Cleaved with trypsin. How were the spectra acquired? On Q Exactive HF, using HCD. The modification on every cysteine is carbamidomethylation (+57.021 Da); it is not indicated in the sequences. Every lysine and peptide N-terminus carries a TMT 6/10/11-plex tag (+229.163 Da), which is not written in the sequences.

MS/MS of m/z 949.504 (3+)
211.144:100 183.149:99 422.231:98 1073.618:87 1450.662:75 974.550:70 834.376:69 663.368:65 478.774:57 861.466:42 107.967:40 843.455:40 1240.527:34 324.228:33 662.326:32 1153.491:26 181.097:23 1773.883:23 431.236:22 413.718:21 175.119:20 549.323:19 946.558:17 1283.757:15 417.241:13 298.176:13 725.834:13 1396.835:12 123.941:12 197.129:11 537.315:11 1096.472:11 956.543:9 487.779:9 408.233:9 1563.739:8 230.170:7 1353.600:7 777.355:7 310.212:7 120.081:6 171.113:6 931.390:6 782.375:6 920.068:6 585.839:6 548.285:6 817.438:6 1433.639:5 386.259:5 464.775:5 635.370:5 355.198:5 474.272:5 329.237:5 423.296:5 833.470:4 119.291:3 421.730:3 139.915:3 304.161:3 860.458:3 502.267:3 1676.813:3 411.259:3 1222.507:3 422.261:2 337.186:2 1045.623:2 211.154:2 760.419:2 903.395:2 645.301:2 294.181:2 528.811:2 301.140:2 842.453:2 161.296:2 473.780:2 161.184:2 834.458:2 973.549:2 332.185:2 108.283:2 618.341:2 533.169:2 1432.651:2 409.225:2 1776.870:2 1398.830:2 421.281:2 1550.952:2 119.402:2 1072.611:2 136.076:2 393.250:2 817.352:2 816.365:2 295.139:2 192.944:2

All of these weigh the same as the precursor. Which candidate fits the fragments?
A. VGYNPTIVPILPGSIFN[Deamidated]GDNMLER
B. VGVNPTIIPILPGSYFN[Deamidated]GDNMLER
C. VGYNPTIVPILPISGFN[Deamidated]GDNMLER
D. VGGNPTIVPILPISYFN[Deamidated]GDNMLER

Which one? C, VGYNPTIVPILPISGFN[Deamidated]GDNMLER.

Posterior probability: 0.98
Peak labels: 211.144 -> int(PI); 183.149 -> int(PI-28); 1073.618 -> b8; 1450.662 -> y13; 974.550 -> b7; 834.376 -> y7; 663.368 -> b4; 861.466 -> b6; 843.455 -> b6-18; 1240.527 -> y11; 324.228 -> int(PIL); 662.326 -> y5; 1153.491 -> y10; 1773.883 -> y16; 175.119 -> y1; 549.323 -> b3; 946.558 -> a7; 1283.757 -> b10; 417.241 -> y3; 298.176 -> int(PIS); 725.834 -> y13^2; 1396.835 -> b11; 197.129 -> int(VP); 1096.472 -> y9; 956.543 -> b7-18; 1563.739 -> y14; 230.170 -> cleaved tag; 1353.600 -> y12; 777.355 -> y6; 310.212 -> int(IVP); 120.081 -> F immonium; 931.390 -> y8-18; 782.375 -> y14^2; 548.285 -> y4; 1433.639 -> y13-17; 386.259 -> b2; 635.370 -> a4; 355.198 -> int(PISG); 329.237 -> b1; 423.296 -> int(IVPI); 833.470 -> a6; 304.161 -> y2; 502.267 -> int(PISGF); 1676.813 -> y15; 411.259 -> int(PTIV); 1222.507 -> y11-18; 1045.623 -> a8; 760.419 -> b5; 645.301 -> y5-17; 1432.651 -> y13-18; 421.281 -> int(PILP); 136.076 -> Y immonium; 817.352 -> y7-17; 816.365 -> y7-18